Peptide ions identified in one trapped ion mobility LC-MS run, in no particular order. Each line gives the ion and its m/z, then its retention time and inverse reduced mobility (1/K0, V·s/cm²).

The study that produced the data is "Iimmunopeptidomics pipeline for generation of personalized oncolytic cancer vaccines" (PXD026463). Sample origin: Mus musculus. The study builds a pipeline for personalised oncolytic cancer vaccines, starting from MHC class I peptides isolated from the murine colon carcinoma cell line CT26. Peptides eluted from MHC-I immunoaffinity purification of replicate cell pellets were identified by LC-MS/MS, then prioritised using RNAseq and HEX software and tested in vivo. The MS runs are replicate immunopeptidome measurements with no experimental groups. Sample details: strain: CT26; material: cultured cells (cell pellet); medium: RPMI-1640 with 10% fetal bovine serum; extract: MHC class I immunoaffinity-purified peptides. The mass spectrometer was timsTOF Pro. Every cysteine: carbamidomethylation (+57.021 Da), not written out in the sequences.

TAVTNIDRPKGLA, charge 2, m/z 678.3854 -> 1/K0 1.026, RT 13.4 min
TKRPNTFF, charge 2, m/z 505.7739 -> 1/K0 0.847, RT 12.3 min
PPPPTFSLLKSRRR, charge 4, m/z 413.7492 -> 1/K0 0.774, RT 14.6 min
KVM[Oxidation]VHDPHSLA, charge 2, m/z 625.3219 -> 1/K0 0.951, RT 9.5 min
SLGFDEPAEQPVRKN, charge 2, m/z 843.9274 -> 1/K0 1.121, RT 14.6 min
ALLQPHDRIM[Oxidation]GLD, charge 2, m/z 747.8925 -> 1/K0 1.043, RT 17.4 min
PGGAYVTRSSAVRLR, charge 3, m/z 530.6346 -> 1/K0 0.880, RT 12.3 min
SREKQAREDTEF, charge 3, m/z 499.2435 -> 1/K0 0.779, RT 3.6 min
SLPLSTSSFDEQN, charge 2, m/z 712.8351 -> 1/K0 0.997, RT 22.0 min
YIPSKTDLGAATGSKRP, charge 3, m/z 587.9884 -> 1/K0 0.922, RT 14.1 min
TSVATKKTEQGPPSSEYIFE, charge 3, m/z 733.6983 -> 1/K0 0.928, RT 16.7 min
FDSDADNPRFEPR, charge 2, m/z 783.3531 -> 1/K0 1.068, RT 13.5 min
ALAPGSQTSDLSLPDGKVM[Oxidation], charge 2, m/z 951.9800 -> 1/K0 1.185, RT 19.9 min
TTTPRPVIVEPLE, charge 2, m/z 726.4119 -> 1/K0 1.033, RT 20.6 min
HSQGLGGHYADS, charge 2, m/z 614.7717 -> 1/K0 0.925, RT 3.7 min
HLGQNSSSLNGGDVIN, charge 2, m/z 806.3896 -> 1/K0 1.073, RT 15.2 min
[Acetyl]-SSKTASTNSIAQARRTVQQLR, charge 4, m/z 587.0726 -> 1/K0 0.871, RT 14.7 min
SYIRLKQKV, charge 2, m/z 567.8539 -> 1/K0 0.940, RT 10.0 min
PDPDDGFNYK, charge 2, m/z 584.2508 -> 1/K0 0.913, RT 14.6 min
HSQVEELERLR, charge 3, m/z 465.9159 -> 1/K0 0.813, RT 13.2 min
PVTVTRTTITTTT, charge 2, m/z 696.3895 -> 1/K0 1.006, RT 14.6 min
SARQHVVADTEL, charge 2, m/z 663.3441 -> 1/K0 0.980, RT 11.6 min
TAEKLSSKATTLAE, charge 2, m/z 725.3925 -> 1/K0 1.039, RT 11.7 min
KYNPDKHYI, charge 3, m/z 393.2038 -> 1/K0 0.758, RT 8.9 min
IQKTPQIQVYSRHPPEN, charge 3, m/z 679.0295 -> 1/K0 0.953, RT 12.5 min
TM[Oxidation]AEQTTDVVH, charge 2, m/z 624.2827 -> 1/K0 0.942, RT 10.6 min
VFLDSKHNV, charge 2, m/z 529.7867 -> 1/K0 0.907, RT 12.3 min
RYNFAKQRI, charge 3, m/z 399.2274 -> 1/K0 0.794, RT 10.0 min
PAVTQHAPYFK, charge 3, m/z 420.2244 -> 1/K0 0.797, RT 13.5 min
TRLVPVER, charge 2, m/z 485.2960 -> 1/K0 0.854, RT 11.0 min
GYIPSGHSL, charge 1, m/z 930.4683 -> 1/K0 0.887, RT 15.3 min
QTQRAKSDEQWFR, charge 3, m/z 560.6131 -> 1/K0 0.863, RT 10.5 min
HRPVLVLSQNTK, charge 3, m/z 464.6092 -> 1/K0 0.799, RT 10.6 min
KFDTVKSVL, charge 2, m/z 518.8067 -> 1/K0 0.862, RT 15.5 min
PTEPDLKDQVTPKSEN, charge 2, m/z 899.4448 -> 1/K0 1.156, RT 14.6 min
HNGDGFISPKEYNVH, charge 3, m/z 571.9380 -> 1/K0 0.932, RT 13.5 min
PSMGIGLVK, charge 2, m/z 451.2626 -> 1/K0 0.814, RT 20.4 min
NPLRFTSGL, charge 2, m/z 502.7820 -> 1/K0 0.847, RT 19.8 min
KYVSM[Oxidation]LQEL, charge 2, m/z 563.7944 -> 1/K0 0.899, RT 17.1 min
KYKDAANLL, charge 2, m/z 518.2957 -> 1/K0 0.896, RT 12.9 min
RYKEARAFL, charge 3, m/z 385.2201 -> 1/K0 0.733, RT 10.7 min
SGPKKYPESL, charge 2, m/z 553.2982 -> 1/K0 0.915, RT 10.2 min
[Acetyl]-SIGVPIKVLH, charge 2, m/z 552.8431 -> 1/K0 0.935, RT 23.5 min
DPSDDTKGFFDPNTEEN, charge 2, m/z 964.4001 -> 1/K0 1.115, RT 20.3 min
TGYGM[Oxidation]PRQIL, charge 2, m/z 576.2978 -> 1/K0 0.905, RT 15.4 min
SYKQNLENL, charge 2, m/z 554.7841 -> 1/K0 0.904, RT 14.4 min
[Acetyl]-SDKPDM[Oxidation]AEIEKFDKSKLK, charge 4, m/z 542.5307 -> 1/K0 0.836, RT 13.8 min
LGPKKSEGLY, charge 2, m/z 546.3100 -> 1/K0 0.938, RT 11.1 min
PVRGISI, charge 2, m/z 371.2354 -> 1/K0 0.756, RT 15.9 min
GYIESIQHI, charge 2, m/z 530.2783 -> 1/K0 0.870, RT 19.4 min